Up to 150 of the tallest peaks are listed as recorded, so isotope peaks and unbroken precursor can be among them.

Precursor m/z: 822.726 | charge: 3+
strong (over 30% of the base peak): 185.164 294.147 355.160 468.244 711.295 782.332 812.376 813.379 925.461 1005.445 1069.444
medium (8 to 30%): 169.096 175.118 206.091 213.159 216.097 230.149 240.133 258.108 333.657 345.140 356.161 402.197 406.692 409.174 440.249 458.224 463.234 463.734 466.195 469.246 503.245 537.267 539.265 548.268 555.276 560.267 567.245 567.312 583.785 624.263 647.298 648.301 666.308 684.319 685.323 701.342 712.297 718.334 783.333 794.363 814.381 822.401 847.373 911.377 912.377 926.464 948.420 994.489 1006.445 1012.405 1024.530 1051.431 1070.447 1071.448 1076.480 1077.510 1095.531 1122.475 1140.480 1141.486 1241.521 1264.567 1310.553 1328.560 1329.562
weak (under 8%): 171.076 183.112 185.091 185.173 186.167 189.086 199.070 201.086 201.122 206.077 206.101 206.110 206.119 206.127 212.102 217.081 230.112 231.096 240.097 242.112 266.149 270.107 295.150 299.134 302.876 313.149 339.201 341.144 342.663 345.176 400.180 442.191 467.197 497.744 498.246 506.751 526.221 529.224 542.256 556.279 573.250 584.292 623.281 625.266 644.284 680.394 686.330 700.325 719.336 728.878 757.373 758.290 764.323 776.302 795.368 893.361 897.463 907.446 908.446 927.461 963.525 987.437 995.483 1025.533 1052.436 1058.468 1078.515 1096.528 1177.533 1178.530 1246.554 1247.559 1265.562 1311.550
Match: VIPAADLSEQISTAGTEASGTGN(deam)M(ox)K selected as M+1
How sure: highly likely, 90%
Formula: C101H169N27O42S | Explained intensity: 56% | Bond coverage: 16 of 24 | Precursor neutral mass: 2465.156 Da (M+1 peak)
Annotated peaks: 294.147: y2; 409.174: y3; 466.195: y4; 567.245: y5; 624.263: y6; 711.295: y7; 782.332: y8; 911.377: y9; 1069.444: y11; 1140.480: y12; 1241.521: y13; 1328.560: y14; 213.159: b2; 567.312: b6; 680.394: b7; 1024.530: b10; 230.149: y2-CH4SO; 345.176: y3-CH4SO; 402.197: y4-CH4SO; 503.245: y5-CH4SO; 560.267: y6-CH4SO; 647.298: y7-CH4SO; 718.334: y8-CH4SO; 764.323: y8-H2O; 847.373: y9-CH4SO; 893.361: y9-H2O; 948.420: y10-CH4SO; 1005.445: y11-CH4SO; 1051.431: y11-H2O; 526.221: y11-H2O^2; 1076.480: y12-CH4SO; 1122.475: y12-H2O; 1177.533: y13-CH4SO; 1264.567: y14-CH4SO; 1310.553: y14-H2O; 185.164: a2; 212.102: TAG-H2O internal; 216.097: ASG internal; 230.112: TAG internal; 240.133: PAA internal; 258.108: AAD internal; 345.140: SEQ internal; 355.160: PAAD internal; 458.224: LSEQ internal; 468.244: PAADL internal; 555.276: PAADLS internal; 186.167: a2 iso1; 295.150: y2 iso1; 356.161: PAAD internal iso1; 467.197: y4 iso1; 469.246: PAADL internal iso1; 556.279: PAADLS internal iso1; 625.266: y6 iso1; 648.301: y7-CH4SO iso1; 712.297: y7 iso1; 719.336: y8-CH4SO iso1; 783.333: y8 iso1; 912.377: y9 iso1; 1006.445: y11-CH4SO iso1; 1025.533: b10 iso1; 1052.436: y11-H2O iso1; 1070.447: y11 iso1; 1071.448: y11 iso2; 1141.486: y12 iso1; 1178.530: y13-CH4SO iso1; 1265.562: y14-CH4SO iso1; 1311.550: y14-H2O iso1; 1329.562: y14 iso1

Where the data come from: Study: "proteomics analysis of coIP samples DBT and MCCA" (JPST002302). Sample organism: Mus musculus. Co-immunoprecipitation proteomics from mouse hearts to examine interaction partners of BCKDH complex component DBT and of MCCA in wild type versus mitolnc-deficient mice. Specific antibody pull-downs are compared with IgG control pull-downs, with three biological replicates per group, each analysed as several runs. Recorded for this sample: genotype: wild type; treatment: anti-MCCA antibody pull-down. Enzymatic digestion was performed using trypsin. Acquisition details: instrument Q Exactive, fragmentation HCD.